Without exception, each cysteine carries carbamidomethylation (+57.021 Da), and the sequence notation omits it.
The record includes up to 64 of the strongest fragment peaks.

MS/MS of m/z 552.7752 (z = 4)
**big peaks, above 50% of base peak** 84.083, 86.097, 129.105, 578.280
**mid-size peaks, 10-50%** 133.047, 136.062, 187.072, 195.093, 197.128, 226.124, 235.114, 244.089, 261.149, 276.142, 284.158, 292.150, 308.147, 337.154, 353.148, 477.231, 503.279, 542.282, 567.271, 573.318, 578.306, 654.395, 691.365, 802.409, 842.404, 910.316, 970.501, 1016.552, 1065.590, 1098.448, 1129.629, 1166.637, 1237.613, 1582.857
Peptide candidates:
- KYKPHGVCLM[Oxidation]TGEITSENK, 90%
Calculated monoisotopic mass: 2207.0715 Da; Protein: Putative transition state regulator Abh (abh, P39758); Position in protein: 47-65; Neutral mass: 2207.072 Da; Stretches of unproven order: K1-C8, L9-E13, S16-K19
Fragment matches:
immonium L/I: 86.097
y_4: 477.231
y_5: 578.280
y_6: 691.365
y_7-H2O: 802.409
b_8: 970.501

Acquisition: Organism: Bacillus subtilis. Experimental condition: extract: phosphopeptide enrichment. The digest was prepared with trypsin. Mass spectrometer: TripleTOF 5600.